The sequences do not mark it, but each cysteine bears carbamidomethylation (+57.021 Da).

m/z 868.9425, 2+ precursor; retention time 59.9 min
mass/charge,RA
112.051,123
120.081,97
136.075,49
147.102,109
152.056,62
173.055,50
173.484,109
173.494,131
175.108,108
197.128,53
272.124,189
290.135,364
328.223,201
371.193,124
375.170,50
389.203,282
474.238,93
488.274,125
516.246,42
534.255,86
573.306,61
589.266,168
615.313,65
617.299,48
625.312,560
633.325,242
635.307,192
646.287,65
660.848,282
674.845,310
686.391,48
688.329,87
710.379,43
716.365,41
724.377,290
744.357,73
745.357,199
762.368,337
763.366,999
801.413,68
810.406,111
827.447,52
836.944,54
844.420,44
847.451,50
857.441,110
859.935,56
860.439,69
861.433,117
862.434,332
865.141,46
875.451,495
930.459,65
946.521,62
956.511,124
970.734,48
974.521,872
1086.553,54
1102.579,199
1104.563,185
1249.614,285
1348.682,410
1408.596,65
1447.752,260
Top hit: LGFSEVELVQM(ox)VVDGV [confident]
Modified residues: oxidation on M11; Chemical formula: C77H125N17O26S; Monoisotopic mass: 1735.8702 Da; Error: +0.1 ppm; Matched intensity: 69%; Bond coverage: 10 of 15; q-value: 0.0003; Measured neutral mass: 1735.870 Da
Ion assignments:
y7	763.366
b9	974.521
b8	875.451
b12	1348.682
y3	290.135
b7	762.368
y8	862.434
b11	1249.614
y4	389.203
b13	1447.752
b6	633.325
b10	1102.579
y7-H2O	745.357
y6	635.307
y3-H2O	272.124
y10	1104.563
y5	488.274
y4-H2O	371.193
b9-H2O	956.511
b8-H2O	857.441
y2	175.108
immonium F	120.081
int. VQM(ox)V	474.238
b5	534.255
b7-H2O	744.357
parent-H2O^2 13C	860.439
b6-H2O	615.313
a9	946.521
parent-H2O^2	859.935
y10-H2O	1086.553
parent-CH4SO^2	836.944
a8	847.451
int. DG	173.055
int. VQM(ox)	375.170
y6-H2O	617.299
y8-H2O	844.420
b5-H2O	516.246

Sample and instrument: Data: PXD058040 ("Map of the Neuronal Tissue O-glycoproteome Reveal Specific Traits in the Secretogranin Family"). Origin (species): Homo sapiens. The sample: strain: SH-SY5Y; material: conditioned culture medium (secretome); genotype: wild type; medium: serum-free RPMI. Digestion enzyme: trypsin. Instrument: Orbitrap Fusion; fragmentation: HCD.